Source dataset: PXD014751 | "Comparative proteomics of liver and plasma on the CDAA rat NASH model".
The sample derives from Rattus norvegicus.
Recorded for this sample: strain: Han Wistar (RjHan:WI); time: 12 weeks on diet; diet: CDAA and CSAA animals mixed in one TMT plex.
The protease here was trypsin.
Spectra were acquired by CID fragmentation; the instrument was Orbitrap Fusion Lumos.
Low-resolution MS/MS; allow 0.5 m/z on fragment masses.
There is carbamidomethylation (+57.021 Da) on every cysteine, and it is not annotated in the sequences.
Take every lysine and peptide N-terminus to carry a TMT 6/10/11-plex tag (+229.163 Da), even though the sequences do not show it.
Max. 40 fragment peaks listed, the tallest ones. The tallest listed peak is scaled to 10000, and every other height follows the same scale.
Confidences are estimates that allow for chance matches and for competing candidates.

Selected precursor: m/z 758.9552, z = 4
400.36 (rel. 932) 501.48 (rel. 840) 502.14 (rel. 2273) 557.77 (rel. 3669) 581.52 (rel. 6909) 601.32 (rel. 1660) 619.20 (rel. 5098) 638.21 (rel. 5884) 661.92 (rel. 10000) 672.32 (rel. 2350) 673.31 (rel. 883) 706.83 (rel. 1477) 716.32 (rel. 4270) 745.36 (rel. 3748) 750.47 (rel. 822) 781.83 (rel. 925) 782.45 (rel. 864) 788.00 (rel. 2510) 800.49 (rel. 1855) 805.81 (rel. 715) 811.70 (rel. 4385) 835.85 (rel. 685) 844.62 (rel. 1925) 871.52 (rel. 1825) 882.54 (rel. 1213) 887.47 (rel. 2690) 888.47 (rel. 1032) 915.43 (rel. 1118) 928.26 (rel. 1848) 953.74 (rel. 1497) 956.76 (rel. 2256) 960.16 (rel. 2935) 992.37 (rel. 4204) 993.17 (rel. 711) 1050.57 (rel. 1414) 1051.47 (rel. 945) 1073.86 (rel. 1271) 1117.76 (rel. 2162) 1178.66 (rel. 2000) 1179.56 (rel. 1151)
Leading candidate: KVISTSKAPAAIGAYSQAVLVDR, probability 0.99
Molecular formula: C128[13C]12H237N32[15N]3O38
Calculated monoisotopic mass: 3031.8002 Da
Precursor mass error: -2.8 ppm
Share of listed intensity explained: 85%
Bond coverage: 14 of 22
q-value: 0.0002
Residues whose order the peaks leave open: K1-I3, S4-A10
Assigned peaks:
- y4, 502.14
- y5, 601.32
- y6, 672.32
- y7, 800.49
- y8, 887.47
- y9, 1050.57
- y11, 1178.66
- b3²⁺, 400.36
- b10²⁺, 835.85
- b11²⁺, 871.52
- b11³⁺, 581.52
- b12²⁺, 928.26
- b12³⁺, 619.20
- b13²⁺, 956.76
- b13³⁺, 638.21
- b14²⁺, 992.37
- b14³⁺, 661.92
- b15²⁺, 1073.86
- b17³⁺, 788.00
- b18³⁺, 811.70
- b19³⁺, 844.62
- b20³⁺, 882.54
- b21³⁺, 915.43
- b22³⁺, 953.74
- b15³⁺ or b7²⁺, 716.32
- b16³⁺ or y20³⁺, 745.36
- y7-H2O or b3-NH3, 782.45
- y6+i, 673.31
- y8+i, 888.47
- y9+i, 1051.47
- y11+i, 1179.56